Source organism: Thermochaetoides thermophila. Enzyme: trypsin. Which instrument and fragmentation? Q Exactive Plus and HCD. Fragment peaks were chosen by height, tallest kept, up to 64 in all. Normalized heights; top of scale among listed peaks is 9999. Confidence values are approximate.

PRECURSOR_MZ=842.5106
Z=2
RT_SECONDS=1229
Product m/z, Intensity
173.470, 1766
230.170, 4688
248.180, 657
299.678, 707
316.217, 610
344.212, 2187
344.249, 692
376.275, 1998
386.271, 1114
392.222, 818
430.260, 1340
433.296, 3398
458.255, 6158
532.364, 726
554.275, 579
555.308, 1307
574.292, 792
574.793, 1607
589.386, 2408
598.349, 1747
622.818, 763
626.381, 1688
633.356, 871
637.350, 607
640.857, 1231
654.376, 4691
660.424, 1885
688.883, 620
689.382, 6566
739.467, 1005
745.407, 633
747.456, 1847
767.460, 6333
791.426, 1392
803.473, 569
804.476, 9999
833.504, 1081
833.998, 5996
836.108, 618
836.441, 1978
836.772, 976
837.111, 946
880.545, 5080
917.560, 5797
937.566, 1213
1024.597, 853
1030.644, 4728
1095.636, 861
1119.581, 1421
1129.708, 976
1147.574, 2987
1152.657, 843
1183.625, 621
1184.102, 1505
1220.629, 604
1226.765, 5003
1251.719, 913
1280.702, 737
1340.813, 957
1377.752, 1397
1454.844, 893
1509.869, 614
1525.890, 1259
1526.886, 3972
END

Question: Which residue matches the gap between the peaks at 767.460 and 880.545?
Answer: gap=113.085; residue=leucine or isoleucine (L/I); residue mass=113.084

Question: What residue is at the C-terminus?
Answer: Residue: lysine (K).

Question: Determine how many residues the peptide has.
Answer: 13 residues in total.

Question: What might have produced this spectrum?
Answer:
#1 (tmt)-NNPVLIGSAGVGK(tmt), secure

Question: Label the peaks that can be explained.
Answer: [(230.170, "whole tag"), (316.217, "a1"), (344.212, "b1"), (376.275, "y1"), (430.260, "a2"), (433.296, "y2"), (458.255, "b2"), (532.364, "y3"), (555.308, "b3"), (589.386, "y4"), (626.381, "a4"), (637.350, "b4-NH3"), (654.376, "b4"), (660.424, "y5"), (739.467, "a5"), (747.456, "y6"), (767.460, "b5"), (804.476, "y7"), (833.504, "parent-H2O++"), (833.998, "parent-NH3++"), (880.545, "b6"), (917.560, "y8"), (937.566, "b7"), (1024.597, "b8"), (1030.644, "y9"), (1095.636, "b9"), (1129.708, "y10"), (1152.657, "b10"), (1226.765, "y11"), (1251.719, "b11"), (1340.813, "y12")]

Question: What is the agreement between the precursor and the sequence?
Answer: Calculated m/z 842.5115 implies an error of -1.1 ppm.